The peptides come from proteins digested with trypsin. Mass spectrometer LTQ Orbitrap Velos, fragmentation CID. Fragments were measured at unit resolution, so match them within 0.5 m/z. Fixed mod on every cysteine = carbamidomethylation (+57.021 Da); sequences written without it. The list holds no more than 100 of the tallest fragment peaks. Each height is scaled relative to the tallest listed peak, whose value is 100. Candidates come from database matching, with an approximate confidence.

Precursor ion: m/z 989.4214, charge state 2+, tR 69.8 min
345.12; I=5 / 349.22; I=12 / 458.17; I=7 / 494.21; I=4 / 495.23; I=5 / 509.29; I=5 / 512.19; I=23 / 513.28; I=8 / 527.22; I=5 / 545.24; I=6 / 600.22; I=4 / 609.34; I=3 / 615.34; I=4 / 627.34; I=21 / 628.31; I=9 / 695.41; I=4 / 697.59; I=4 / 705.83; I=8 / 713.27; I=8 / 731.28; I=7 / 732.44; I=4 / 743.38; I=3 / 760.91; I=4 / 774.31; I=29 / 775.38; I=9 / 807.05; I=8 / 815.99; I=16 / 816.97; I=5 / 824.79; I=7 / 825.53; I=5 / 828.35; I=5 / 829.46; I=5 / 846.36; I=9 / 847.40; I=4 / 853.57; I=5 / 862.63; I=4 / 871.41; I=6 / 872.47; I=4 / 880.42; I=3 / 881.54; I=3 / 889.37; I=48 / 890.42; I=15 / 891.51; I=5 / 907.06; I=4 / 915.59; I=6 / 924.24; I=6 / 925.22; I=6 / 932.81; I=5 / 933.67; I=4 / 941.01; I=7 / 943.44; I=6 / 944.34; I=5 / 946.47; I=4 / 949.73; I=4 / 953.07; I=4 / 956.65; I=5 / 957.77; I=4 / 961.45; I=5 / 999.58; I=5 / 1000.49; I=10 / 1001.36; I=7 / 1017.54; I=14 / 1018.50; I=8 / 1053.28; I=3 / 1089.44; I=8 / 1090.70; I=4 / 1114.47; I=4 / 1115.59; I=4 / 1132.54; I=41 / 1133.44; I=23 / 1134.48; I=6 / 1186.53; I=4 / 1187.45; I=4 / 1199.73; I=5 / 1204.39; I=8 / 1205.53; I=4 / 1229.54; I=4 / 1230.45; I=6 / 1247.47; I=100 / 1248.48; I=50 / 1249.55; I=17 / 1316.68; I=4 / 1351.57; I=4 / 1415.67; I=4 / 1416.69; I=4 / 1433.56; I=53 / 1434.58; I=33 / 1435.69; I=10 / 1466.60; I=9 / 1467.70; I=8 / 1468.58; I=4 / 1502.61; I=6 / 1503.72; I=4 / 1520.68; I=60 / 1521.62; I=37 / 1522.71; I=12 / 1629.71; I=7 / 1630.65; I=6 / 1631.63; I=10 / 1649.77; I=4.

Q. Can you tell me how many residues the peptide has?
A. 16 residues long.

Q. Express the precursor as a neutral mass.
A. 1976.828 Da, the result of (m/z minus 1.00728) times 2.

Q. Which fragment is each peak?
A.
y3 +TTK 349.22
y4 +Y 512.19
y5 +D 627.34
y6 +F 774.31
y7 +D 889.37
y8 +Q 1017.54
y8 2+ 509.29
y9 +D 1132.54
y10 +D 1247.47
y11 +W 1433.56
y12 +S 1520.68
y12 2+ 760.91
b4 458.17
b5 +S 545.24
b6 +W 731.28
b7 +D 846.36
b8 +D 961.45
b9 +Q 1089.44
b10 +D 1204.39
b11 +F 1351.57
b12 +D 1466.60
b13 +Y 1629.71
y4-H2O 494.21
y4-NH3 495.23
y5-H2O 609.34
y7-H2O 871.41
y8-NH3 1000.49
y9-H2O 1114.47
y10-H2O 1229.54
y10-NH3 1230.45
y11-H2O 1415.67
y12-H2O 1502.61
y13-NH3 1631.63
y13-H2O 2+ 815.99
b5-H2O 527.22
b6-H2O 713.27
b7-H2O 828.35
b8-H2O 943.44
b10-H2O 1186.53
b10-NH3 1187.45
y4 M+1 513.28
y5 M+1 628.31
b6 M+1 732.44
y6 M+1 775.38
b7 M+1 847.40
y7 M+1 890.42
y8-NH3 M+1 1001.36
y8 M+1 1018.50
y9-H2O M+1 1115.59
y9 M+1 1133.44
b10 M+1 1205.53
y10 M+1 1248.48
y11 M+1 1434.58
b12 M+1 1467.70
y12-H2O M+1 1503.72
y12 M+1 1521.62

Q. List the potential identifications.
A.
#1 ISEQSWDDQDFDYTTK 99%

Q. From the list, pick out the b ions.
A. b4, b5, b6, b7, b8, b9, b10, b11, b12 and b13.